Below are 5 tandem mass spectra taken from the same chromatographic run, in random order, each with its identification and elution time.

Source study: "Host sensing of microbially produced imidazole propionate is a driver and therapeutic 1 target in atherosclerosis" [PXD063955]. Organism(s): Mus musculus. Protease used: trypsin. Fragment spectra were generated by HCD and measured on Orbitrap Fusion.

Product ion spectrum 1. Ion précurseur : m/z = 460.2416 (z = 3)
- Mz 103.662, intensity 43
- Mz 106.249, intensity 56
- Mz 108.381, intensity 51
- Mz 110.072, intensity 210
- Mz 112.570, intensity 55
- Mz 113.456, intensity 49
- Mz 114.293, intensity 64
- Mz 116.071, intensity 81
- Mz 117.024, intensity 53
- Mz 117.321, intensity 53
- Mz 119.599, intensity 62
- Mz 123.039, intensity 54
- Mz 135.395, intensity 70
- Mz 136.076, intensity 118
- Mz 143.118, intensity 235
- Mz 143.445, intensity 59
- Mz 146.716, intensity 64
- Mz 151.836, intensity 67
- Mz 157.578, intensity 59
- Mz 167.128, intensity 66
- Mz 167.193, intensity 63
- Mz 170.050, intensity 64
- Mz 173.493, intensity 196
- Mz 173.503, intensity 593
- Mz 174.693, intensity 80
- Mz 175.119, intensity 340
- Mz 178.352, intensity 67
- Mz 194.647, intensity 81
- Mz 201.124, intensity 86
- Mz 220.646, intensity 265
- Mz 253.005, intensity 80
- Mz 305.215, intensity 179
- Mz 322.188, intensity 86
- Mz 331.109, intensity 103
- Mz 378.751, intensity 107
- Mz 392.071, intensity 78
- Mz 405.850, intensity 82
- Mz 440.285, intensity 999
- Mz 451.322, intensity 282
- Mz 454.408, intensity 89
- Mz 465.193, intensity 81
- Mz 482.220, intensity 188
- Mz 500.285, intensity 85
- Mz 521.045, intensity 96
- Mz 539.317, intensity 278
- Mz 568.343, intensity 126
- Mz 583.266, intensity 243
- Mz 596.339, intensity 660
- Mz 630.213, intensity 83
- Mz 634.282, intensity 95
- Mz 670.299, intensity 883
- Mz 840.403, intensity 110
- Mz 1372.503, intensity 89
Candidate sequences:
- (tmtpro)-YAGLSTC(cam)FR 99%
Fragment ions:
- Mz 103.662, intensity 43, label ?
- Mz 106.249, intensity 56, label ?
- Mz 108.381, intensity 51, label ?
- Mz 110.072, intensity 210, label ?
- Mz 112.570, intensity 55, label ?
- Mz 113.456, intensity 49, label ?
- Mz 114.293, intensity 64, label ?
- Mz 116.071, intensity 81, label ?
- Mz 117.024, intensity 53, label ?
- Mz 117.321, intensity 53, label ?
- Mz 119.599, intensity 62, label ?
- Mz 123.039, intensity 54, label ?
- Mz 135.395, intensity 70, label ?
- Mz 136.076, intensity 118, label Imm-Y
- Mz 143.118, intensity 235, label ?
- Mz 143.445, intensity 59, label ?
- Mz 146.716, intensity 64, label ?
- Mz 151.836, intensity 67, label ?
- Mz 157.578, intensity 59, label ?
- Mz 167.128, intensity 66, label ?
- Mz 167.193, intensity 63, label ?
- Mz 170.050, intensity 64, label ?
- Mz 173.493, intensity 196, label ?
- Mz 173.503, intensity 593, label ?
- Mz 174.693, intensity 80, label ?
- Mz 175.119, intensity 340, label y1
- Mz 178.352, intensity 67, label ?
- Mz 194.647, intensity 81, label ?
- Mz 201.124, intensity 86, label int. LS
- Mz 220.646, intensity 265, label ?
- Mz 253.005, intensity 80, label ?
- Mz 305.215, intensity 179, label cleaved tag
- Mz 322.188, intensity 86, label y2
- Mz 331.109, intensity 103, label ?
- Mz 378.751, intensity 107, label ?
- Mz 392.071, intensity 78, label ?
- Mz 405.850, intensity 82, label ?
- Mz 440.285, intensity 999, label a1
- Mz 451.322, intensity 282, label ?
- Mz 454.408, intensity 89, label ?
- Mz 465.193, intensity 81, label y3-NH3
- Mz 482.220, intensity 188, label y3
- Mz 500.285, intensity 85, label ?
- Mz 521.045, intensity 96, label ?
- Mz 539.317, intensity 278, label b2
- Mz 568.343, intensity 126, label a3
- Mz 583.266, intensity 243, label y4
- Mz 596.339, intensity 660, label b3
- Mz 630.213, intensity 83, label ?
- Mz 634.282, intensity 95, label ?
- Mz 670.299, intensity 883, label y5
- Mz 840.403, intensity 110, label y7
- Mz 1372.503, intensity 89, label ?
tR = 57.0 min

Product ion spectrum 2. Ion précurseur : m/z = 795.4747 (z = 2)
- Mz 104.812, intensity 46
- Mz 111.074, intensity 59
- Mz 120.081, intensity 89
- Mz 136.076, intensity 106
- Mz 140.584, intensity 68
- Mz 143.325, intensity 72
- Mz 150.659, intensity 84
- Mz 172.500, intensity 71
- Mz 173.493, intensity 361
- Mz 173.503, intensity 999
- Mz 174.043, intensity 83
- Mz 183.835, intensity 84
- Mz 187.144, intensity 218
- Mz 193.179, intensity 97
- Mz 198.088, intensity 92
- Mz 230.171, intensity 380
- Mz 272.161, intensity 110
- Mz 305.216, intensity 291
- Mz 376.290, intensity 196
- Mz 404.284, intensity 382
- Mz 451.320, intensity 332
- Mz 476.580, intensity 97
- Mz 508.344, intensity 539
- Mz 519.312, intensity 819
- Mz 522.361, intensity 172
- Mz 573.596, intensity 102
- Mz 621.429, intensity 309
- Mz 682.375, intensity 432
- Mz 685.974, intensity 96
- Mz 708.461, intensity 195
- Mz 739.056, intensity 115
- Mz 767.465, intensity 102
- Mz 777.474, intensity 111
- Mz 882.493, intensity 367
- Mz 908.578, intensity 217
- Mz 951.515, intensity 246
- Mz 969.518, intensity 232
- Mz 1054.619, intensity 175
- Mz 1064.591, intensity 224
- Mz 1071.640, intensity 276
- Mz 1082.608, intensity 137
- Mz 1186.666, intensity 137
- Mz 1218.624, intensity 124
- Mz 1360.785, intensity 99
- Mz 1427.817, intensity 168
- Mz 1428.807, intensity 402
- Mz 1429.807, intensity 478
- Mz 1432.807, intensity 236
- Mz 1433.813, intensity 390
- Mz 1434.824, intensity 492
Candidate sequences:
- (tmtpro)-VDYLSSLGK(tmtpro) 99%
Fragment ions:
- Mz 104.812, intensity 46, label ?
- Mz 111.074, intensity 59, label ?
- Mz 120.081, intensity 89, label ?
- Mz 136.076, intensity 106, label Imm-Y
- Mz 140.584, intensity 68, label ?
- Mz 143.325, intensity 72, label ?
- Mz 150.659, intensity 84, label ?
- Mz 172.500, intensity 71, label ?
- Mz 173.493, intensity 361, label ?
- Mz 173.503, intensity 999, label ?
- Mz 174.043, intensity 83, label ?
- Mz 183.835, intensity 84, label ?
- Mz 187.144, intensity 218, label ?
- Mz 193.179, intensity 97, label ?
- Mz 198.088, intensity 92, label ?
- Mz 230.171, intensity 380, label ?
- Mz 272.161, intensity 110, label ?
- Mz 305.216, intensity 291, label cleaved tag
- Mz 376.290, intensity 196, label a1
- Mz 404.284, intensity 382, label b1
- Mz 451.320, intensity 332, label y1
- Mz 476.580, intensity 97, label ?
- Mz 508.344, intensity 539, label y2
- Mz 519.312, intensity 819, label b2
- Mz 522.361, intensity 172, label ?
- Mz 573.596, intensity 102, label ?
- Mz 621.429, intensity 309, label y3
- Mz 682.375, intensity 432, label b3
- Mz 685.974, intensity 96, label ?
- Mz 708.461, intensity 195, label y4
- Mz 739.056, intensity 115, label ?
- Mz 767.465, intensity 102, label ?
- Mz 777.474, intensity 111, label ?
- Mz 882.493, intensity 367, label b5
- Mz 908.578, intensity 217, label y6
- Mz 951.515, intensity 246, label b6-H2O
- Mz 969.518, intensity 232, label b6
- Mz 1054.619, intensity 175, label y7-NH3
- Mz 1064.591, intensity 224, label b7-H2O
- Mz 1071.640, intensity 276, label y7
- Mz 1082.608, intensity 137, label b7
- Mz 1186.666, intensity 137, label y8
- Mz 1218.624, intensity 124, label ?
- Mz 1360.785, intensity 99, label ?
- Mz 1427.817, intensity 168, label ?
- Mz 1428.807, intensity 402, label ?
- Mz 1429.807, intensity 478, label ?
- Mz 1432.807, intensity 236, label ?
- Mz 1433.813, intensity 390, label ?
- Mz 1434.824, intensity 492, label ?
tR = 184.8 min

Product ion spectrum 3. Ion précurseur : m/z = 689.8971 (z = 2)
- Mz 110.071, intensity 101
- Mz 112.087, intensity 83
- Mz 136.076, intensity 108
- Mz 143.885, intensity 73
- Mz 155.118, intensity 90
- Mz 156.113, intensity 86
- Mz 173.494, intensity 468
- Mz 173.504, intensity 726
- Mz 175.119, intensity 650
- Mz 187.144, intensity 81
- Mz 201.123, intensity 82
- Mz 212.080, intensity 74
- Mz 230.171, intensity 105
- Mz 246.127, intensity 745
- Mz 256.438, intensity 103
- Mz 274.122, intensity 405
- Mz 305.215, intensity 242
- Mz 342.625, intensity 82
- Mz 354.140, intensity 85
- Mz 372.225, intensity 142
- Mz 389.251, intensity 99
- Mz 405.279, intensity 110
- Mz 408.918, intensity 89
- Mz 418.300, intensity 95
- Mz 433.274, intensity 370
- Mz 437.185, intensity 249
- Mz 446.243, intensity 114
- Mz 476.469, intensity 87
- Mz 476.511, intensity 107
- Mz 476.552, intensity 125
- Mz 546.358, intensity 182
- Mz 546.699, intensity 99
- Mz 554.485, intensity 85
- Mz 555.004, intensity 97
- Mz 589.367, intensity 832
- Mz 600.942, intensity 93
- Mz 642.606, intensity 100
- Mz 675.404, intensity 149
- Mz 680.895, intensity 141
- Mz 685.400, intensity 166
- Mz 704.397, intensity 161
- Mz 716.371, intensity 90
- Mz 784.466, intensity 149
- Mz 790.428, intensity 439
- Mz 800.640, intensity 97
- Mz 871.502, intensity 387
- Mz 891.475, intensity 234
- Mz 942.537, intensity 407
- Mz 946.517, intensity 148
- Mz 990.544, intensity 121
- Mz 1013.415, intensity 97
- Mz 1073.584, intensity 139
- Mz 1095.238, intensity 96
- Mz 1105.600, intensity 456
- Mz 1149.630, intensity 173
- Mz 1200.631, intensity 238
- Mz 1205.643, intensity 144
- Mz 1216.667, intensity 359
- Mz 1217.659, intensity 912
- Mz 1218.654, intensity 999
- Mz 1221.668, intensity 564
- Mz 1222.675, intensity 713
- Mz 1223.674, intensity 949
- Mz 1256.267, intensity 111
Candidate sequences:
- (tmtpro)-QLEDTVTLR 99%
Fragment ions:
- Mz 110.071, intensity 101, label ?
- Mz 112.087, intensity 83, label Imm-R-NH3
- Mz 136.076, intensity 108, label ?
- Mz 143.885, intensity 73, label ?
- Mz 155.118, intensity 90, label ?
- Mz 156.113, intensity 86, label ?
- Mz 173.494, intensity 468, label ?
- Mz 173.504, intensity 726, label ?
- Mz 175.119, intensity 650, label y1
- Mz 187.144, intensity 81, label ?
- Mz 201.123, intensity 82, label ?
- Mz 212.080, intensity 74, label ?
- Mz 230.171, intensity 105, label ?
- Mz 246.127, intensity 745, label ?
- Mz 256.438, intensity 103, label ?
- Mz 274.122, intensity 405, label ?
- Mz 305.215, intensity 242, label cleaved tag
- Mz 342.625, intensity 82, label ?
- Mz 354.140, intensity 85, label ?
- Mz 372.225, intensity 142, label y3-NH3
- Mz 389.251, intensity 99, label y3
- Mz 405.279, intensity 110, label a1
- Mz 408.918, intensity 89, label ?
- Mz 418.300, intensity 95, label ?
- Mz 433.274, intensity 370, label b1
- Mz 437.185, intensity 249, label ?
- Mz 446.243, intensity 114, label ?
- Mz 476.469, intensity 87, label ?
- Mz 476.511, intensity 107, label ?
- Mz 476.552, intensity 125, label ?
- Mz 546.358, intensity 182, label b2
- Mz 546.699, intensity 99, label ?
- Mz 554.485, intensity 85, label ?
- Mz 555.004, intensity 97, label ?
- Mz 589.367, intensity 832, label y5
- Mz 600.942, intensity 93, label ?
- Mz 642.606, intensity 100, label ?
- Mz 675.404, intensity 149, label b3
- Mz 680.895, intensity 141, label p-H2O²⁺
- Mz 685.400, intensity 166, label ?
- Mz 704.397, intensity 161, label y6
- Mz 716.371, intensity 90, label ?
- Mz 784.466, intensity 149, label ?
- Mz 790.428, intensity 439, label b4
- Mz 800.640, intensity 97, label ?
- Mz 871.502, intensity 387, label ?
- Mz 891.475, intensity 234, label b5
- Mz 942.537, intensity 407, label ?
- Mz 946.517, intensity 148, label y8
- Mz 990.544, intensity 121, label b6
- Mz 1013.415, intensity 97, label ?
- Mz 1073.584, intensity 139, label b7-H2O
- Mz 1095.238, intensity 96, label ?
- Mz 1105.600, intensity 456, label ?
- Mz 1149.630, intensity 173, label ?
- Mz 1200.631, intensity 238, label ?
- Mz 1205.643, intensity 144, label ?
- Mz 1216.667, intensity 359, label ?
- Mz 1217.659, intensity 912, label ?
- Mz 1218.654, intensity 999, label ?
- Mz 1221.668, intensity 564, label ?
- Mz 1222.675, intensity 713, label ?
- Mz 1223.674, intensity 949, label ?
- Mz 1256.267, intensity 111, label ?
tR = 95.3 min

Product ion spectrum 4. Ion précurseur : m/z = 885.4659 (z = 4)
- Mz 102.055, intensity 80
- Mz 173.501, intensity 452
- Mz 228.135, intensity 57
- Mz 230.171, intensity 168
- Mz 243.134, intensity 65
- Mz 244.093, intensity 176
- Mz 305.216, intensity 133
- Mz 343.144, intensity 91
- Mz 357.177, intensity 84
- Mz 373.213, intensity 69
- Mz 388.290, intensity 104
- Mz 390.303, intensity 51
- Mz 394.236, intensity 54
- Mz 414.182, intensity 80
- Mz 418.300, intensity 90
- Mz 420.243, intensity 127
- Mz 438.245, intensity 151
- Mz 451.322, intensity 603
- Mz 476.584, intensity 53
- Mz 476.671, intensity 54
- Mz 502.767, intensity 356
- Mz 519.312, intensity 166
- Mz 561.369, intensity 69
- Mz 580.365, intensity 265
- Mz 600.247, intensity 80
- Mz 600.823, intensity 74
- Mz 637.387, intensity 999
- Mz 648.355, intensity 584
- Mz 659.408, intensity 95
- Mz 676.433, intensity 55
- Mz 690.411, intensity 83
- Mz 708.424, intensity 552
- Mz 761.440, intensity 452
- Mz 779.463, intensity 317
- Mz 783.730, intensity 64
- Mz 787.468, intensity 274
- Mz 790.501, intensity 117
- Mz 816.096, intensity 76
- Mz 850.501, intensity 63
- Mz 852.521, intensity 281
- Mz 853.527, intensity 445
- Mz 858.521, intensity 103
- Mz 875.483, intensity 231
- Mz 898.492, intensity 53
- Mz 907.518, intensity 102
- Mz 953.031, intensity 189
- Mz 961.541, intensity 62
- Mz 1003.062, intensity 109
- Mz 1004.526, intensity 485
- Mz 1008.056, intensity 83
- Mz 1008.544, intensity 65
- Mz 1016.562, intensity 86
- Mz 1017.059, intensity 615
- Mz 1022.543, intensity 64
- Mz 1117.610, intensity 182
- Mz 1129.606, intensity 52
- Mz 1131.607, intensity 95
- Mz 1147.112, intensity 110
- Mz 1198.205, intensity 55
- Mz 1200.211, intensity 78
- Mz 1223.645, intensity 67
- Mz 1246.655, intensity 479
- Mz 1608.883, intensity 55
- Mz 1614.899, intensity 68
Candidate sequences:
- (tmtpro)-DVELNELEPEK(tmtpro)QPMNAADGAAAGEK(tmtpro) 99%
Fragment ions:
- Mz 102.055, intensity 80, label Imm-E
- Mz 173.501, intensity 452, label ?
- Mz 228.135, intensity 57, label int. LN
- Mz 230.171, intensity 168, label ?
- Mz 243.134, intensity 65, label int. EL
- Mz 244.093, intensity 176, label int. NE
- Mz 305.216, intensity 133, label cleaved tag
- Mz 343.144, intensity 91, label int. PMN
- Mz 357.177, intensity 84, label int. ELN
- Mz 373.213, intensity 69, label ?
- Mz 388.290, intensity 104, label ?
- Mz 390.303, intensity 51, label ?
- Mz 394.236, intensity 54, label ?
- Mz 414.182, intensity 80, label int. PMNA
- Mz 418.300, intensity 90, label ?
- Mz 420.243, intensity 127, label b1
- Mz 438.245, intensity 151, label ?
- Mz 451.322, intensity 603, label y1
- Mz 476.584, intensity 53, label ?
- Mz 476.671, intensity 54, label ?
- Mz 502.767, intensity 356, label ?
- Mz 519.312, intensity 166, label b2
- Mz 561.369, intensity 69, label int. K(tmtpro)Q
- Mz 580.365, intensity 265, label y2
- Mz 600.247, intensity 80, label int. PMNAAD
- Mz 600.823, intensity 74, label ?
- Mz 637.387, intensity 999, label y3
- Mz 648.355, intensity 584, label b3
- Mz 659.408, intensity 95, label int. PEK(tmtpro)
- Mz 676.433, intensity 55, label ?
- Mz 690.411, intensity 83, label y4-H2O
- Mz 708.424, intensity 552, label y4
- Mz 761.440, intensity 452, label b4
- Mz 779.463, intensity 317, label y5
- Mz 783.730, intensity 64, label ?
- Mz 787.468, intensity 274, label int. PEK(tmtpro)Q
- Mz 790.501, intensity 117, label ?
- Mz 816.096, intensity 76, label ?
- Mz 850.501, intensity 63, label y6
- Mz 852.521, intensity 281, label ?
- Mz 853.527, intensity 445, label ?
- Mz 858.521, intensity 103, label ?
- Mz 875.483, intensity 231, label b5
- Mz 898.492, intensity 53, label ?
- Mz 907.518, intensity 102, label y7
- Mz 953.031, intensity 189, label b11²⁺
- Mz 961.541, intensity 62, label ?
- Mz 1003.062, intensity 109, label ?
- Mz 1004.526, intensity 485, label b6
- Mz 1008.056, intensity 83, label b12-H2O²⁺
- Mz 1008.544, intensity 65, label b12-NH3²⁺
- Mz 1016.562, intensity 86, label ?
- Mz 1017.059, intensity 615, label b12²⁺
- Mz 1022.543, intensity 64, label y8
- Mz 1117.610, intensity 182, label b7
- Mz 1129.606, intensity 52, label ?
- Mz 1131.607, intensity 95, label ?
- Mz 1147.112, intensity 110, label y17²⁺
- Mz 1198.205, intensity 55, label ?
- Mz 1200.211, intensity 78, label ?
- Mz 1223.645, intensity 67, label b16²⁺
- Mz 1246.655, intensity 479, label b8
- Mz 1608.883, intensity 55, label ?
- Mz 1614.899, intensity 68, label ?
tR = 163.2 min

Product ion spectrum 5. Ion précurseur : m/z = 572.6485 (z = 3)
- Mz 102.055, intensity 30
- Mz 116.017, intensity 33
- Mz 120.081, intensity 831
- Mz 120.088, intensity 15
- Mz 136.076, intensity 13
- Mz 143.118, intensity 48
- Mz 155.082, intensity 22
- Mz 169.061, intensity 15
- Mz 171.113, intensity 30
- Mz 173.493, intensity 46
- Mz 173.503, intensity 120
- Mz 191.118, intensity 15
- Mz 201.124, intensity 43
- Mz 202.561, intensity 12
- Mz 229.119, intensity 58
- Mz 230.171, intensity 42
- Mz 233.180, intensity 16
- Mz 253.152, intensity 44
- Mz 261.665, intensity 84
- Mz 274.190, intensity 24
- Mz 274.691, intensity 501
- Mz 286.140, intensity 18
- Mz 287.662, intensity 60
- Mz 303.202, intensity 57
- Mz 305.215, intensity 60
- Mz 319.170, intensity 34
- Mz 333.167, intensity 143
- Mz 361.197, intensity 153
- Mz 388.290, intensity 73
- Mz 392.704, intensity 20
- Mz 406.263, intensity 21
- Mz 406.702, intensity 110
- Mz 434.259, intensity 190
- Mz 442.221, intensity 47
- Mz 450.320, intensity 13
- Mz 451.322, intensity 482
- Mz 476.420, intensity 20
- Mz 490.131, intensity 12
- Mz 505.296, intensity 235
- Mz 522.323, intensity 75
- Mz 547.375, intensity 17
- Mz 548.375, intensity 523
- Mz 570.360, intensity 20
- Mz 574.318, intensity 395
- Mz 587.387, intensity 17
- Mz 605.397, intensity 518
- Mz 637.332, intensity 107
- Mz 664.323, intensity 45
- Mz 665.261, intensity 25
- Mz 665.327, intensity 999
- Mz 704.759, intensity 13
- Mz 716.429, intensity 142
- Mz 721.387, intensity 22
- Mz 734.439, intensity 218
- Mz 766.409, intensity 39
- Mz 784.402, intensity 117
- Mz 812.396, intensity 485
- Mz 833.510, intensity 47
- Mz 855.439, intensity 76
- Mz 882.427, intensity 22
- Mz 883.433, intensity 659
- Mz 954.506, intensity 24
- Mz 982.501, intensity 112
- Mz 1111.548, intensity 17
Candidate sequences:
- (tmtpro)-EAC(cam)FAVEGPK(tmtpro) 99%
Fragment ions:
- Mz 102.055, intensity 30, label Imm-E
- Mz 116.017, intensity 33, label ?
- Mz 120.081, intensity 831, label Imm-F
- Mz 120.088, intensity 15, label ?
- Mz 136.076, intensity 13, label ?
- Mz 143.118, intensity 48, label int. AV-CO
- Mz 155.082, intensity 22, label int. GP
- Mz 169.061, intensity 15, label ?
- Mz 171.113, intensity 30, label int. AV
- Mz 173.493, intensity 46, label ?
- Mz 173.503, intensity 120, label ?
- Mz 191.118, intensity 15, label ?
- Mz 201.124, intensity 43, label int. VE-CO
- Mz 202.561, intensity 12, label ?
- Mz 229.119, intensity 58, label int. VE
- Mz 230.171, intensity 42, label ?
- Mz 233.180, intensity 16, label ?
- Mz 253.152, intensity 44, label ?
- Mz 261.665, intensity 84, label ?
- Mz 274.190, intensity 24, label ?
- Mz 274.691, intensity 501, label y2²⁺
- Mz 286.140, intensity 18, label int. VEG
- Mz 287.662, intensity 60, label ?
- Mz 303.202, intensity 57, label y3²⁺
- Mz 305.215, intensity 60, label cleaved tag
- Mz 319.170, intensity 34, label ?
- Mz 333.167, intensity 143, label ?
- Mz 361.197, intensity 153, label ?
- Mz 388.290, intensity 73, label ?
- Mz 392.704, intensity 20, label ?
- Mz 406.263, intensity 21, label a1
- Mz 406.702, intensity 110, label ?
- Mz 434.259, intensity 190, label b1
- Mz 442.221, intensity 47, label ?
- Mz 450.320, intensity 13, label ?
- Mz 451.322, intensity 482, label y1
- Mz 476.420, intensity 20, label ?
- Mz 490.131, intensity 12, label ?
- Mz 505.296, intensity 235, label b2
- Mz 522.323, intensity 75, label ?
- Mz 547.375, intensity 17, label ?
- Mz 548.375, intensity 523, label y2
- Mz 570.360, intensity 20, label ?
- Mz 574.318, intensity 395, label ?
- Mz 587.387, intensity 17, label y3-H2O
- Mz 605.397, intensity 518, label y3
- Mz 637.332, intensity 107, label a3
- Mz 664.323, intensity 45, label ?
- Mz 665.261, intensity 25, label ?
- Mz 665.327, intensity 999, label b3
- Mz 704.759, intensity 13, label ?
- Mz 716.429, intensity 142, label y4-H2O
- Mz 721.387, intensity 22, label ?
- Mz 734.439, intensity 218, label y4
- Mz 766.409, intensity 39, label ?
- Mz 784.402, intensity 117, label a4
- Mz 812.396, intensity 485, label b4
- Mz 833.510, intensity 47, label y5
- Mz 855.439, intensity 76, label a5
- Mz 882.427, intensity 22, label ?
- Mz 883.433, intensity 659, label b5
- Mz 954.506, intensity 24, label a6
- Mz 982.501, intensity 112, label b6
- Mz 1111.548, intensity 17, label b7
tR = 107.8 min